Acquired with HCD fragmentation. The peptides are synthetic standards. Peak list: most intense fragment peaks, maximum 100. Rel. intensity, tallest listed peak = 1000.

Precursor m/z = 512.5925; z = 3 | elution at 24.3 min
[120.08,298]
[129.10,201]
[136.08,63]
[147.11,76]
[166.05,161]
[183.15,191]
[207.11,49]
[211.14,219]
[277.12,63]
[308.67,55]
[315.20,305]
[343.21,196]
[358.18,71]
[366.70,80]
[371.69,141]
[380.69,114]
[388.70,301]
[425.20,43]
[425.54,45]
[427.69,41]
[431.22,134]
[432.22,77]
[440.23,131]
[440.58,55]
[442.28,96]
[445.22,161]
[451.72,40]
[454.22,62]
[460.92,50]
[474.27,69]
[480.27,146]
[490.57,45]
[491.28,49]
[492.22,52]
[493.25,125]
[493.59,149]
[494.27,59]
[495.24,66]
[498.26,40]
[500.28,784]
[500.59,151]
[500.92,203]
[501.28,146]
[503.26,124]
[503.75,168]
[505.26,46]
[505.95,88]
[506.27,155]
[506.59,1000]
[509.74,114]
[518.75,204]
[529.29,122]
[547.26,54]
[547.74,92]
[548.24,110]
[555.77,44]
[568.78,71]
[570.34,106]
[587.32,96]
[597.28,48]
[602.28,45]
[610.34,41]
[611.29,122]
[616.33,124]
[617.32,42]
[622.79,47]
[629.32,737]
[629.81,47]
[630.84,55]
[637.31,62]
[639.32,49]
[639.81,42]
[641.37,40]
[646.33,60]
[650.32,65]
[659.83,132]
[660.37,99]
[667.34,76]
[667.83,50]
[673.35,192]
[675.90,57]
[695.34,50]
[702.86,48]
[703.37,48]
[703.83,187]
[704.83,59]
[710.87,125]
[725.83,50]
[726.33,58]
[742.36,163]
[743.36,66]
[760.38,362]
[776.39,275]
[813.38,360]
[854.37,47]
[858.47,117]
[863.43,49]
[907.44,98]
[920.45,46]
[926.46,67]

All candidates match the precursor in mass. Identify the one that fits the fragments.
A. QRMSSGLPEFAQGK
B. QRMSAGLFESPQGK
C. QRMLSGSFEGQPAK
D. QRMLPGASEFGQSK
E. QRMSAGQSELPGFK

Final answer: C, QRMLSGSFEGQPAK.

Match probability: 99%
Fragment matches:
* 506.59 = precursor-H2O+++
* 500.28 = y(5)+
* 629.32 = y(6)+
* 760.38 = b(7)+
* 315.20 = y(3)+
* 388.70 = y(7)++
* 120.08 = imm F
* 776.39 = y(7)+
* 518.75 = b(9)++
* 129.10 = y(1)-H2O+
* 673.35 = b(6)+
* 742.36 = b(7)-H2O+
* 445.22 = b(8)-H2O++
* 371.69 = b(7)-H2O++
* 616.33 = b(5)+
* 611.29 = b(11)++
* 529.29 = b(4)+
* 509.74 = b(9)-H2O++
* 380.69 = b(7)++
* 907.44 = b(8)+
* 432.22 = y(8)++
* 147.11 = y(1)+
* 495.24 = y(10)-H2O++
* 743.36 = b(7)-NH3+
* 277.12 = int(FE)
* 454.22 = b(8)++
* 308.67 = b(5)++
* 547.26 = b(10)++
* 695.34 = b(13)++
* 863.43 = y(8)+
* 920.45 = y(9)+
* 602.28 = b(11)-H2O++
* 451.72 = y(9)-H2O++